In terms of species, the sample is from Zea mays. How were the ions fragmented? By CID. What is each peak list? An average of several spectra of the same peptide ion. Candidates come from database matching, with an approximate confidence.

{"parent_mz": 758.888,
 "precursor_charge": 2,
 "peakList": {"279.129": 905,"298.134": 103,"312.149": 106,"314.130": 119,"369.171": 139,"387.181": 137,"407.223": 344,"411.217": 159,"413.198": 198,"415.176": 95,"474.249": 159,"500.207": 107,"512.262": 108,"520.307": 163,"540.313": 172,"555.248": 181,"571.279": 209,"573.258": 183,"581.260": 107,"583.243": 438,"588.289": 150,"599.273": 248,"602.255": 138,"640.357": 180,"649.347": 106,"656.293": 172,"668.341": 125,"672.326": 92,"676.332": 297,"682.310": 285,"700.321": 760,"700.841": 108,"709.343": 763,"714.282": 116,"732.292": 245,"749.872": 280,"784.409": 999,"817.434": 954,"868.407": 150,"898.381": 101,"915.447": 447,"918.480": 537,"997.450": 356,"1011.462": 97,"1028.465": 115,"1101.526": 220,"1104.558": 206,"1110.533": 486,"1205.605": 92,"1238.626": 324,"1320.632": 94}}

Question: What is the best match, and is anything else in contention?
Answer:
* VPDTWTPAEIKPY [99%]

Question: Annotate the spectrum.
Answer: 279.129 y2; 298.134 internal PAE; 312.149 b3; 314.130 internal PDT; 407.223 y3; 411.217 internal PAEI; 413.198 b4; 500.207 internal PDTW; 520.307 y4; 571.279 a5; 581.260 b5-H2O; 599.273 b5; 649.347 y5; 668.341 b12++; 672.326 a6; 682.310 b6-H2O; 700.321 b6; 709.343 y12++; 749.872 p-H2O++; 817.434 y7; 868.407 b8; 918.480 y8; 997.450 b9; 1104.558 y9; 1110.533 b10; 1205.605 y10; 1238.626 b11; 1320.632 y11

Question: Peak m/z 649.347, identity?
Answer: m/z 649.347 corresponds to y5, i.e. the last 5 residues (EIKPY), charge 1+.

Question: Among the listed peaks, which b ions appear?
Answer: b3, b4, b5, b6, b8, b9, b10, b11 and b12.

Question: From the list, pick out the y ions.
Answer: y2, y3, y4, y5, y7, y8, y9, y10, y11 and y12.